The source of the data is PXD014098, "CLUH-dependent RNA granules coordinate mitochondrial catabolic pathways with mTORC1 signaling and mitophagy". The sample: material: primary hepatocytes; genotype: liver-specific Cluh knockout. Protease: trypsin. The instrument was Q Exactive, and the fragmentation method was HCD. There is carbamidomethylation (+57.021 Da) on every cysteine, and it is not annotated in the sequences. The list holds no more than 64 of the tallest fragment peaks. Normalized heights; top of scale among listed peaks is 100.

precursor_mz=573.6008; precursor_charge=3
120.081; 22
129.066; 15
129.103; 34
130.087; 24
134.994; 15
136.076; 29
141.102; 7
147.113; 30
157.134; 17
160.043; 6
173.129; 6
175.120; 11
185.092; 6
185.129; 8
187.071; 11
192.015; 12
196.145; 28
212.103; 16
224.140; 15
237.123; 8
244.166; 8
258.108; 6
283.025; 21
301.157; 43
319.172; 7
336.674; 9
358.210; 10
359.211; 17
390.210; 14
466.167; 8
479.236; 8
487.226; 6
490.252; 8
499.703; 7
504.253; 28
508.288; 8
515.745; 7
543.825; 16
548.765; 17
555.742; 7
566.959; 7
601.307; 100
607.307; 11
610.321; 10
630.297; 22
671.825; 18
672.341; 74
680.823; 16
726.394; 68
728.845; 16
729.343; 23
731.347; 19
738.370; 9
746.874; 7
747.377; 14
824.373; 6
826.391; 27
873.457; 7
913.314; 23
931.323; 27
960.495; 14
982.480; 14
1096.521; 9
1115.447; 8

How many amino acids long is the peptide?
A total of 15 residues.

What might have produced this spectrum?
AGQ[+0.9840]TTYNGVTDCFRK
Reliability: confident, 98%

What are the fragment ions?
- 129.103: y1-H2O
- 147.113: y1
- 136.076: Y immonium
- 826.391: y6
- 130.087: y1-NH3
- 630.297: y10++
- 120.081: F immonium
- 731.347: y12++
- 671.825: y11-H2O++
- 548.765: y9++
- 680.823: y11++
- 129.066: b2
- 982.480: y8
- 610.321: y4
- 1096.521: y9
- 824.373: y14++
- 258.108: b3

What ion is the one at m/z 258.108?
Ion: b3. m/z: 258.108. Corresponds to the first 3 residues (AGQ), charge 1+.

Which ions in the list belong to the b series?
b2 and b3.